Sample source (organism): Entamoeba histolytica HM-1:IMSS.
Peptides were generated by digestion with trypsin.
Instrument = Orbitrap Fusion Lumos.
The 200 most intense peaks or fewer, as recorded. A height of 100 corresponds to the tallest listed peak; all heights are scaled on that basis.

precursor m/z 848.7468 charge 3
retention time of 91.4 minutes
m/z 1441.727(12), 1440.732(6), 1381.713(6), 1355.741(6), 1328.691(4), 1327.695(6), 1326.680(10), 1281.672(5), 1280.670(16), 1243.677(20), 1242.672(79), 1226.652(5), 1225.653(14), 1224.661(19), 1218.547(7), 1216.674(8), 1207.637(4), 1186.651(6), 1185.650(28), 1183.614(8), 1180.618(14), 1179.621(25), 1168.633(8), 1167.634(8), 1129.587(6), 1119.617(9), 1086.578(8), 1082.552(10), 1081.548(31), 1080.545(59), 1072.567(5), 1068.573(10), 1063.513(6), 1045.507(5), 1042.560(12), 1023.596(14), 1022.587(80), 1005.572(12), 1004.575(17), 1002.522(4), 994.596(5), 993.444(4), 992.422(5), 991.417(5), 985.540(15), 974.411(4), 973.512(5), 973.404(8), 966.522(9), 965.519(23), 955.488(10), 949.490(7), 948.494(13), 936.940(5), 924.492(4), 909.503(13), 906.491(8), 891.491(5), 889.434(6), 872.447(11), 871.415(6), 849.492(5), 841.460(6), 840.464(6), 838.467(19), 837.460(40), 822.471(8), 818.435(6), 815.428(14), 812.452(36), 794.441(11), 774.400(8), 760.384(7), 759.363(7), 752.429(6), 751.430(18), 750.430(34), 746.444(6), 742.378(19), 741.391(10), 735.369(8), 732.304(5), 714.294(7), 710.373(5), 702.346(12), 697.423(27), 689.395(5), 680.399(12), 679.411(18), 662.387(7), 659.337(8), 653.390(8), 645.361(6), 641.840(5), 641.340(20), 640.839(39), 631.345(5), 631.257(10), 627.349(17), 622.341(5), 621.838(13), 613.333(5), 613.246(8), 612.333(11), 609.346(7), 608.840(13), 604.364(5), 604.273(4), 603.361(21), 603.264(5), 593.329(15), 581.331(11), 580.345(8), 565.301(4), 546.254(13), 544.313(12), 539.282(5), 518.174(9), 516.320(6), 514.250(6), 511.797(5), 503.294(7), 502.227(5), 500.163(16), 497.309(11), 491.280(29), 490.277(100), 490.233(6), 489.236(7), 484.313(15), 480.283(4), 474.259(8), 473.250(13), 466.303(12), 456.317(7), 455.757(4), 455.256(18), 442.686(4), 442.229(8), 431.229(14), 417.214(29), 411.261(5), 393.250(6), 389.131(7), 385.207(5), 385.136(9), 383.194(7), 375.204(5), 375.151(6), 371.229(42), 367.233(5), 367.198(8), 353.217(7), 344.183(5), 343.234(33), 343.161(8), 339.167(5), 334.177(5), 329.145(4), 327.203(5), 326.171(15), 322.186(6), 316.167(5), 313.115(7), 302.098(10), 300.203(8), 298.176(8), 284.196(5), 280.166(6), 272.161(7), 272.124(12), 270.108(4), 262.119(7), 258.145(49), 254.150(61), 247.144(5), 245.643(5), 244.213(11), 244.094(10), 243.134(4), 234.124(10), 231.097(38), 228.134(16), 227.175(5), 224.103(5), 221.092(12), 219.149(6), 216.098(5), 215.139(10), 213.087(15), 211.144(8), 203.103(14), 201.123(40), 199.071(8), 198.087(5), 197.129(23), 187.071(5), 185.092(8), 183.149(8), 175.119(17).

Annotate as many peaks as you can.
  175.119 y1 +R
  322.186 y2 +F
  490.277 y4 +PA
  245.643 y4(2+)
  603.361 y5 +I
  750.430 y6 +F
  837.460 y7 +S
  965.519 y8 +Q
  1080.545 y9 +D
  1179.621 y10 +V
  1326.680 y11 +F
  1440.732 y12 +N
  518.174 b5
  631.257 b6 +I
  732.304 b7 +T
  991.417 b10 +TSA
  1218.547 b12 +IN
  473.250 y4-NH3
  948.494 y8-NH3
  474.259 y8-H2O(2+)
  1063.513 y9-NH3
  199.071 b2-H2O
  270.108 b3-H2O
  385.136 b4-H2O
  500.163 b5-H2O
  613.246 b6-H2O
  714.294 b7-H2O
  973.404 b10-H2O
  603.264 a6
  254.150 int. SAI-H2O
  272.161 int. SAI
  302.098 int. ADD
  316.167 int. PAF
  343.161 int. VDQ
  375.204 int. INF
  389.131 int. SADD
  490.233 int. FVDQ
  491.280 y4 M+1
  604.364 y5 M+1
  751.430 y6 M+1
  752.429 y6 M+2
  838.467 y7 M+1
  949.490 y8-NH3 M+1
  966.522 y8 M+1
  974.411 b10-H2O M+1
  992.422 b10 M+1
  1081.548 y9 M+1
  1082.552 y9 M+2
  1180.618 y10 M+1
  1327.695 y11 M+1
  1328.691 y11 M+2

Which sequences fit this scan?
ESADDITTSAINFVDQSFIPAFR (99%)

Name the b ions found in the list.
b5, b6, b7, b10 and b12.

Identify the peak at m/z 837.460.
It is y7 at m/z 837.460: the last 7 residues (SFIPAFR), charge 1+.

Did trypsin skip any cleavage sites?
No missed sites.